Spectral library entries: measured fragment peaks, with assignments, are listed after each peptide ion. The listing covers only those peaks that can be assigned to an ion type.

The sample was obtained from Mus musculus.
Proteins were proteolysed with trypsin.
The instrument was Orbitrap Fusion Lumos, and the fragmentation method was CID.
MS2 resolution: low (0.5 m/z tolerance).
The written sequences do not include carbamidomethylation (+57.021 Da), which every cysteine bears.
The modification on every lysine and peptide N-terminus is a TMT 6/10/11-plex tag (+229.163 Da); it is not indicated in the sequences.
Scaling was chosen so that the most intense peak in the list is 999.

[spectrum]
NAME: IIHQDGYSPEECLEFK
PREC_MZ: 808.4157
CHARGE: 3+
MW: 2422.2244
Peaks
376.2   346 "y1" | 418.9   231 "b5^2+" | 523.4   749 "y2"
524.3   204 "y2 M+1" | 529.0   231 "b7^2+" | 572.5   625 "b8^2+"
641.1   952 "y8^2+" | 652.4   743 "y3" | 653.3   301 "y3 M+1"
685.5   402 "b10^2+" | 749.7   355 "b11^2+" | 765.5   354 "y4"
830.1   570 "b12^2+" | 886.6   531 "b13^2+" | 925.5   348 "y5"
951.2   999 "b14^2+" | 1024.7   313 "b15^2+" | 1054.5   257 "y6"
1056.5   269 "b7" | 1143.5   453 "b8" | 1144.6   381 "b8 M+1"
1280.6   396 "y8" | 1281.6   372 "y8 M+1"
Match probability: 99%